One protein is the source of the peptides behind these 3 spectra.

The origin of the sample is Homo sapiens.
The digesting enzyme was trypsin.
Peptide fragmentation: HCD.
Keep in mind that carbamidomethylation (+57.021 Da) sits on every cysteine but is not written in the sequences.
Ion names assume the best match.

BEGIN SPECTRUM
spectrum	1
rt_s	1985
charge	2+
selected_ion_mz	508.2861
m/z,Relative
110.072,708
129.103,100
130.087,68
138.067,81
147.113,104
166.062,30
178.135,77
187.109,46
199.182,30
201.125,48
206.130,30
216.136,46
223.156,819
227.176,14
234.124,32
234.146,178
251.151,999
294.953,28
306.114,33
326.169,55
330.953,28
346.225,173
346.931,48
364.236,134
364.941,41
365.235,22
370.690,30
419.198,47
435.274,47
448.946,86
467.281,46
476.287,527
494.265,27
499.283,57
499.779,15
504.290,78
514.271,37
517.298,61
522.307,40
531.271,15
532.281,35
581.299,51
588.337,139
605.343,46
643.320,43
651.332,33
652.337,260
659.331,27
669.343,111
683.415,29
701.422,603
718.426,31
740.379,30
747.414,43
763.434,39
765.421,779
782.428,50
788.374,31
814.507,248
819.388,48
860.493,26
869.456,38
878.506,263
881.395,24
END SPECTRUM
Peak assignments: [(147.11, "y1 +K"), (234.15, "y2 +S"), (494.27, "y4 +M(ox)L"), (581.30, "y5 +S"), (652.34, "y6 +A"), (765.42, "y7 +I"), (878.51, "y8 +L"), (251.15, "b2 +HL"), (364.24, "b3 +I"), (435.27, "b4 +A"), (522.31, "b5 +S"), (669.34, "b6 +M(ox)"), (782.43, "b7 +L"), (869.46, "b8 +S"), (129.10, "y1-H2O"), (130.09, "y1-NH3"), (216.14, "y2-H2O"), (517.30, "y5-CH4SO"), (588.34, "y6-CH4SO"), (701.42, "y7-CH4SO"), (747.41, "y7-H2O"), (814.51, "y8-CH4SO"), (860.49, "y8-H2O"), (346.23, "b3-H2O"), (504.29, "b5-H2O"), (605.34, "b6-CH4SO"), (651.33, "b6-H2O"), (326.17, "b6-H2O^2"), (718.43, "b7-CH4SO"), (223.16, "a2"), (476.29, "precursor-CH4SO^2"), (499.28, "precursor-H2O^2"), (199.18, "int. LI-CO"), (201.13, "int. LS"), (227.18, "int. LI"), (306.11, "int. ASM(ox)"), (419.20, "int. IASM(ox)"), (110.07, "imm H")]
Proposed sequence: HLIASM(ox)LSK - 0.99

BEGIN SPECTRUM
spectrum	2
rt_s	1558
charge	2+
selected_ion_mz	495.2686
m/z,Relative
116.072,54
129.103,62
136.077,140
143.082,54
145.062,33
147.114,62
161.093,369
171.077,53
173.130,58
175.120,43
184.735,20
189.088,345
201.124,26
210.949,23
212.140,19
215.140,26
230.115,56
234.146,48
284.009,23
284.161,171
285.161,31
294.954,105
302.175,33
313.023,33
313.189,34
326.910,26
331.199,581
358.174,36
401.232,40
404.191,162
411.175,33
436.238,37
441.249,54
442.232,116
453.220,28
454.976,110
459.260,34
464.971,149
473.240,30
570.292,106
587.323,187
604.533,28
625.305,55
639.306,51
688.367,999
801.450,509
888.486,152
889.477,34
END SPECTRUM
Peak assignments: [(147.11, "y1 +K"), (234.15, "y2 +S"), (331.20, "y3 +P"), (459.26, "y4 +Q"), (587.32, "y5 +Q"), (688.37, "y6 +T"), (801.45, "y7 +I"), (401.23, "y7^2"), (888.49, "y8 +S"), (189.09, "b2 +TS"), (302.18, "b3 +I"), (129.10, "y1-H2O"), (313.19, "y3-H2O"), (441.25, "y4-H2O"), (442.23, "y4-NH3"), (570.29, "y5-NH3"), (285.16, "y5-H2O^2"), (436.24, "y8-NH3^2"), (171.08, "b2-H2O"), (284.16, "b3-H2O"), (161.09, "a2"), (173.13, "int. SI-CO"), (201.12, "int. SI"), (215.14, "int. IT"), (230.12, "int. TQ"), (358.17, "int. TQQ")]
Proposed sequence: TSITQQPSK - 0.99

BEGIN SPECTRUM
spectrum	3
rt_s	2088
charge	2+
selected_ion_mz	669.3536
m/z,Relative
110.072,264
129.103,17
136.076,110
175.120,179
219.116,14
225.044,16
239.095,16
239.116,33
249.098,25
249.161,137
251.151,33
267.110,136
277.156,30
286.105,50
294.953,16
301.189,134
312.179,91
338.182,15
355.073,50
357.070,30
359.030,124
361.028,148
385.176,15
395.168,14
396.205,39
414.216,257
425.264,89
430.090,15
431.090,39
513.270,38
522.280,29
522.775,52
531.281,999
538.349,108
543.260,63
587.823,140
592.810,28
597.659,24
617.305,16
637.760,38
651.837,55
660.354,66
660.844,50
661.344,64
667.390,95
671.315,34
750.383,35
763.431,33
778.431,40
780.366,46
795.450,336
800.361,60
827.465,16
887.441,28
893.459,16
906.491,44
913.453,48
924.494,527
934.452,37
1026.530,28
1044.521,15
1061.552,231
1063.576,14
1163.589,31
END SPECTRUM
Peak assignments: [(175.12, "y1 +R"), (312.18, "y2 +H"), (425.26, "y3 +L"), (538.35, "y4 +I"), (667.39, "y5 +E"), (795.45, "y6 +Q"), (924.49, "y7 +E"), (1061.55, "y8 +H"), (531.28, "y8^2"), (587.82, "y9^2 +L"), (277.16, "b2 +YL"), (414.22, "b3 +H"), (543.26, "b4 +E"), (671.32, "b5 +Q"), (800.36, "b6 +E"), (913.45, "b7 +I"), (1026.53, "b8 +L"), (1163.59, "b9 +H"), (778.43, "y6-NH3"), (906.49, "y7-H2O"), (1044.52, "y8-NH3"), (522.28, "y8-H2O^2"), (396.21, "b3-H2O"), (249.16, "a2"), (660.35, "precursor-H2O^2"), (660.84, "precursor-NH3^2"), (239.12, "int. HE-CO"), (249.10, "int. HE-H2O"), (251.15, "int. LH"), (267.11, "int. HE"), (395.17, "int. HEQ"), (110.07, "imm H"), (136.08, "imm Y"), (661.34, "precursor-NH3^2+i")]
Proposed sequence: YLHEQEILHR - 0.99

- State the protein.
  Serine/threonine-protein kinase PLK2 (PLK2, Q9NYY3).

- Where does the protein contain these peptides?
  YLHEQEILHR (195-204), HLIASMLSK (309-317), TSITQQPSK (405-413).

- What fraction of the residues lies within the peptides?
  Of the 685 residues in the protein, the peptides cover 28, or 4%.